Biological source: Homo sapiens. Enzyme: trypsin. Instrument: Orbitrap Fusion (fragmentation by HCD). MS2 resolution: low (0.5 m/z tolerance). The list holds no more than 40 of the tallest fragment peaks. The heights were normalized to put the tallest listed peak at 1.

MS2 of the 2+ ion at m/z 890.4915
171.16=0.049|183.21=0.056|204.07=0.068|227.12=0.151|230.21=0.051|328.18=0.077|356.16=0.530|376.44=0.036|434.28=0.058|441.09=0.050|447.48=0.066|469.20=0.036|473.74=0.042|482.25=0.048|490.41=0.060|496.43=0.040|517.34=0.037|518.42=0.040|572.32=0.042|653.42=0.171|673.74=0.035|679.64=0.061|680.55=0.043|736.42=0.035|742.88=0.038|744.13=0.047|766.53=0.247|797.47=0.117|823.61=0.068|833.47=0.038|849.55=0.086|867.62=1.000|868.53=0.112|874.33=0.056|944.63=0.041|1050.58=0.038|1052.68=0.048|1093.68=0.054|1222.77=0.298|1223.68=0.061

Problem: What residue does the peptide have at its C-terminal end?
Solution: The residue is asparagine (N).

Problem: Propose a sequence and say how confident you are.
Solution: [TMT6plex]-FIYITPEELAAVAN, 99%

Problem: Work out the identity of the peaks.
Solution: 204.07 -> y2, 356.16 -> y4-H2O, 490.41 -> b2, 653.42 -> b3, 766.53 -> b4, 849.55 -> b5-H2O, 867.62 -> b5, 868.53 -> b5 isotope, 1093.68 -> b7, 1222.77 -> b8, 1223.68 -> b8 isotope

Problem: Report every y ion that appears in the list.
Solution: y2.

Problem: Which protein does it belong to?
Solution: DDRGK domain-containing protein 1 (DDRGK1, Q96HY6), residues 268 to 281.